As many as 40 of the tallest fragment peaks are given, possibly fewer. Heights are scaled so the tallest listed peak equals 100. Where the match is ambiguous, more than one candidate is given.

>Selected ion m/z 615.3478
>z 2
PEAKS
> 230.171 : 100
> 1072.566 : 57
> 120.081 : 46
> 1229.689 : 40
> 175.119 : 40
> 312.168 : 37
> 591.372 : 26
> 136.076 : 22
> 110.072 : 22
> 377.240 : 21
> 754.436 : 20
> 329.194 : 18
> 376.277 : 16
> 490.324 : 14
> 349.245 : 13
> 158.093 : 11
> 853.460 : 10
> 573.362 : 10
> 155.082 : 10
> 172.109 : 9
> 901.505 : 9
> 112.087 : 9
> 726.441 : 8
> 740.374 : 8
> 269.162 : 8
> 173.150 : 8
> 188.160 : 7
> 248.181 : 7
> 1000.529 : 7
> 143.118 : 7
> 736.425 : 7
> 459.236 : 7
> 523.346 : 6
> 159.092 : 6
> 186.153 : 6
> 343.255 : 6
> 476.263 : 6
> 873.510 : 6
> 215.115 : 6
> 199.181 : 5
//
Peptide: [TMT6plex]-FLTYFPGR [near certain]
Mods: a TMT 6/10/11-plex tag on the N-terminus
Chemical formula: C58[13C]4H89N12[15N]O13
Monoisotopic mass: 1228.6807 Da
Mass error: +0.3 ppm
Intensity explained: 74%
Backbone bonds with an ion: 6 of 7
Measured neutral mass: 1228.681 Da
Stretches of unproven order: P6-G7
Marked peaks: immonium R-NH3 (112.087), immonium F (120.081), immonium Y (136.076), internal-PG (155.082), y1-NH3 (158.093), y1 (175.119), y2-NH3 (215.115), tag ion (230.171), y3-NH3 (312.168), y3 (329.194), a1 (349.245), b1 (377.240), y4-NH3 (459.236), y4 (476.263), b2 (490.324), b3-H2O (573.362), b3 (591.372), a4 (726.441), b4-H2O (736.425), y6 (740.374), b4 (754.436), y7 (853.460), a5 (873.510), b5 (901.505), precursor (1229.689)

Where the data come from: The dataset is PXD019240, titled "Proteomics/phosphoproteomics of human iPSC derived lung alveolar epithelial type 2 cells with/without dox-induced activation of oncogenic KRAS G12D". The sample material stems from Homo sapiens. Sample conditions: strain: iPSC line with NKX2-1 GFP and SFTPC tdTomato reporters; material: iPSC-derived alveolar epithelial type 2 cells; genotype: doxycycline-inducible KRAS G12D in AAVS1; extract: whole proteome; tmt mix: doxycycline vs vehicle. The enzyme used for digestion was trypsin. The instrument used was Q Exactive HF-X. Where isotope peaks gave a fragment's charge, it was converted to its singly charged m/z.